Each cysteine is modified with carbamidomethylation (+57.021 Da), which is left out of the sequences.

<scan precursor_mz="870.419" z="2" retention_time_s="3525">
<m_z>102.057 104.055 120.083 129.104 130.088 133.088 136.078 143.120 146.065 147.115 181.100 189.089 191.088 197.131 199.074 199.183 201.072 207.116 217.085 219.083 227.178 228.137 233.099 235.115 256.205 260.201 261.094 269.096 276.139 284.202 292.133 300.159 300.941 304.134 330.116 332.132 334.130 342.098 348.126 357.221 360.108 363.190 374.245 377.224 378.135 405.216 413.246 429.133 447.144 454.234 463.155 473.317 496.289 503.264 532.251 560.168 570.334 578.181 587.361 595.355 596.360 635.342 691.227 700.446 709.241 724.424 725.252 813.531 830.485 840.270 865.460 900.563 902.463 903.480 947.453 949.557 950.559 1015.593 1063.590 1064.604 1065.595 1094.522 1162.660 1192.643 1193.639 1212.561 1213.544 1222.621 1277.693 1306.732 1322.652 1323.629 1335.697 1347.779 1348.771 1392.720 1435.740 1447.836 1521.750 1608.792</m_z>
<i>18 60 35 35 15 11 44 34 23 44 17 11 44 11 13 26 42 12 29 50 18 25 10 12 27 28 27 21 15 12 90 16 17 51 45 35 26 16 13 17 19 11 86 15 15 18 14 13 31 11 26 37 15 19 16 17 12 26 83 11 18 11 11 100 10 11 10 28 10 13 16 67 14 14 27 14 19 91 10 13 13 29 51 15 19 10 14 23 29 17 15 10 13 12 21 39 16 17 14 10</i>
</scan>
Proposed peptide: MSEDDFDSILNVNLK
ID confidence: high
Chemical formula: C74H118N18O28S | Matched intensity: 55% | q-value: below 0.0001 | Observed mass: 1738.823 Da
Ions assigned:
mz,ion
147.115,y1 +K
260.201,y2 +L
374.245,y3 +N
473.317,y4 +V
587.361,y5 +N
700.446,y6 +L
813.531,y7 +I
900.563,y8 +S
1015.593,y9 +D
1162.660,y10 +F
1277.693,y11 +D
1392.720,y12 +D
1521.750,y13 +E
1608.792,y14 +S
219.083,b2 +MS
348.126,b3 +E
463.155,b4 +D
578.181,b5 +D
725.252,b6 +F
129.104,y1-H2O
130.088,y1-NH3
357.221,y3-NH3
570.334,y5-NH3
201.072,b2-H2O
330.116,b3-H2O
560.168,b5-H2O
191.088,a2
189.089,internal-SE-CO
199.074,internal-SE-H2O
199.183,internal-IL-CO
217.085,internal-SE
227.178,internal-IL
228.137,internal-LN
342.098,internal-EDD-H2O
360.108,internal-EDD
378.135,internal-DDF
447.144,internal-SEDD
102.057,immonium E
104.055,immonium M
120.083,immonium F

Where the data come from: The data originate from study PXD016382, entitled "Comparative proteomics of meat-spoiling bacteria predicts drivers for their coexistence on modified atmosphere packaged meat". The protease here was trypsin. Acquired on Q Exactive HF-X with HCD.